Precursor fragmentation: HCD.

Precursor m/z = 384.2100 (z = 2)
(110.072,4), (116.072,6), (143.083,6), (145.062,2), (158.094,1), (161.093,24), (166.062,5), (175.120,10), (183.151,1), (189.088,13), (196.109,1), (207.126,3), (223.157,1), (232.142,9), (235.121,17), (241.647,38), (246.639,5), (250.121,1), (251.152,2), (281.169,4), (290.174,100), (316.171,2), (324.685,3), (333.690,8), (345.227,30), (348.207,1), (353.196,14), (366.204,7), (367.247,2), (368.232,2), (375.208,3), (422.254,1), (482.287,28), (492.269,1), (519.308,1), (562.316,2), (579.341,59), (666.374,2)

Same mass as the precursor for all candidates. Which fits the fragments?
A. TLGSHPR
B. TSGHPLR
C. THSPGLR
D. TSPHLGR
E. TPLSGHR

The answer is D.

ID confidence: highly likely, 90%
Annotation: 175.12: y1; 232.14: y2; 345.23: y3; 482.29: y4; 241.65: y4 2+; 579.34: y5; 290.17: y5 2+; 666.37: y6; 333.69: y6 2+; 189.09: b2; 158.09: y1-NH3; 562.32: y5-NH3; 324.69: y6-H2O 2+; 161.09: a2; 375.21: precursor-H2O 2+; 207.13: internal PH-CO; 223.16: internal HL-CO; 235.12: internal PH; 251.15: internal HL; 348.21: internal PHL; 110.07: imm H